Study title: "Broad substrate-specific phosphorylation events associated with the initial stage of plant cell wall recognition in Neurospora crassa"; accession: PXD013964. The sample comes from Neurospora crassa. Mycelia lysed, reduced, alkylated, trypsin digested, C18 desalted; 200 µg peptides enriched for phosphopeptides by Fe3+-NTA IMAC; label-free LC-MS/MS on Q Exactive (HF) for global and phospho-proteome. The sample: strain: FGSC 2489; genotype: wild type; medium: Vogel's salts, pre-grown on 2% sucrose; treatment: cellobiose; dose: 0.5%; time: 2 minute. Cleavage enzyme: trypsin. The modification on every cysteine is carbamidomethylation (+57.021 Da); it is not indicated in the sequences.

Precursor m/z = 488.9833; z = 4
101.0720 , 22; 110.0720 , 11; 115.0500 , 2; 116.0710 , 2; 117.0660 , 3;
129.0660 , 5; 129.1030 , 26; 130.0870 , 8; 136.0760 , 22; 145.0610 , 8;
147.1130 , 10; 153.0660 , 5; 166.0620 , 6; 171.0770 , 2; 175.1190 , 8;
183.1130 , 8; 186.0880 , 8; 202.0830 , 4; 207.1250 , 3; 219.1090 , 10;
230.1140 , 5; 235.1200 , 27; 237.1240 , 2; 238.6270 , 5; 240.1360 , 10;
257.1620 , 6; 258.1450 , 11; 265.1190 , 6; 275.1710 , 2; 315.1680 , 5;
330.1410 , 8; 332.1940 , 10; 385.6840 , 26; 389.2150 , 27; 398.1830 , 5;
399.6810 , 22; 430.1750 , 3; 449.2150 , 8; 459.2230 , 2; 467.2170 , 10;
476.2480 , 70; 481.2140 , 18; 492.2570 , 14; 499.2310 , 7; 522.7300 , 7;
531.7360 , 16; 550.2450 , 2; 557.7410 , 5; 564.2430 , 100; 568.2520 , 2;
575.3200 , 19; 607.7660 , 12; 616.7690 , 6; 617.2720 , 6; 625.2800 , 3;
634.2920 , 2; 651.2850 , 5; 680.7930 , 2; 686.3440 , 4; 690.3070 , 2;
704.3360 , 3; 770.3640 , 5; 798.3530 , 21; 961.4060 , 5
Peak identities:
ion	m/z
y1 +K	147.1130
y2 +Q	275.1710
y3 +G	332.1940
y4 +G	389.2150
y5 +S	476.2480
y5(2+)	238.6270
y6 +V	575.3200
b3 +YER	449.2150
b4 +D	564.2430
b6 +PH	798.3530
b6(2+)	399.6810
b7(2+) +Y	481.2140
b8(2+) +T	531.7360
y1-H2O	129.1030
y1-NH3	130.0870
y2-H2O	257.1620
y2-NH3	258.1450
y3-NH3	315.1680
y5-NH3	459.2230
y5-NH3(2+)	230.1140
y7-NH3	686.3440
b8-H2O(2+)	522.7300
b10-H2O(2+)	616.7690
a2	265.1190
a6	770.3640
GG internal	115.0500
SG-CO internal	117.0660
SG internal	145.0610
GQ internal	186.0880
SGG internal	202.0830
PH-CO internal	207.1250
PH internal	235.1200
SGGQ internal	330.1410
PHY internal	398.1830
PHYT internal	499.2310
imm(Q)	101.0720
imm(H)	110.0720
imm(Y)	136.0760
b10-H2O(2+) M+1	617.2720
Assignment: YERDPHYTSTQVSGGQK
Estimated confidence: 99%
Chemical formula: C83H125N25O30 | Matched intensity: 78% | Bond coverage: 11 of 16 | Organism: Neurospora crassa | Order not shown by the fragments: Y1-R3, P5-H6, S9-Q11